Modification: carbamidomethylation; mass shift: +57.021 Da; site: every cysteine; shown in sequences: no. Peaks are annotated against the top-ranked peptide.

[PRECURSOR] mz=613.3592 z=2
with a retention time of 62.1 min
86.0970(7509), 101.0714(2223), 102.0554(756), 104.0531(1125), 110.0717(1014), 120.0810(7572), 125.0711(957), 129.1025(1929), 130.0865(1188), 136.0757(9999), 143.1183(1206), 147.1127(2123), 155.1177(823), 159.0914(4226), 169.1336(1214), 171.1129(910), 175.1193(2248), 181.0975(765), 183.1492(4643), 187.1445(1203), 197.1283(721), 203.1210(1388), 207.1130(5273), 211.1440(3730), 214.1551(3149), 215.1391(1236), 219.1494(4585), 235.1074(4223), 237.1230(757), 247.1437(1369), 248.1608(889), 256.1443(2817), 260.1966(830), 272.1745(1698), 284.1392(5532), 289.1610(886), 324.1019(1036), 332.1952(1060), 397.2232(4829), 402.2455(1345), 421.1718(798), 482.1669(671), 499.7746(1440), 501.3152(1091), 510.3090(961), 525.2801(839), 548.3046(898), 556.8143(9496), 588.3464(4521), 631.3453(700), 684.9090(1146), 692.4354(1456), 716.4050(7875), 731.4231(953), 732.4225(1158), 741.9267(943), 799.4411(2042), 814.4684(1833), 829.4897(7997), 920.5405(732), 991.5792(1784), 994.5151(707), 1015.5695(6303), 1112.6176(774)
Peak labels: 175.1193: y1 | 289.1610: y2 | 402.2455: y3 | 501.3152: y4 | 588.3464: y5 | 716.4050: y6 | 829.4897: y7 | 1015.5695: y8 | 1112.6176: y9 | 556.8143: y9++ | 211.1440: b2 | 397.2232: b3 | 510.3090: b4 | 499.7746: y8-NH3++ | 548.3046: y9-NH3++ | 183.1492: a2 | 256.1443: internal PW-CO | 284.1392: internal PW | 525.2801: internal PWLQ | 86.0970: imm(L/I) | 101.0714: imm(Q) | 159.0914: imm(W)
Assignment: LPWLQSVLNR, probability 99%
Precursor error: +4.9 ppm | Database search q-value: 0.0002 | Precursor neutral mass: 1224.704 Da | Residues the ladder does not order: none

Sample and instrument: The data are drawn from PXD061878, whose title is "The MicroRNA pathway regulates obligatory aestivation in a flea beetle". This sample is of Psylliodes chrysocephalus origin. The sample: material: whole body, adult females (pool of 4). The digest was prepared with trypsin. MS instrument: Q Exactive | fragmentation: HCD.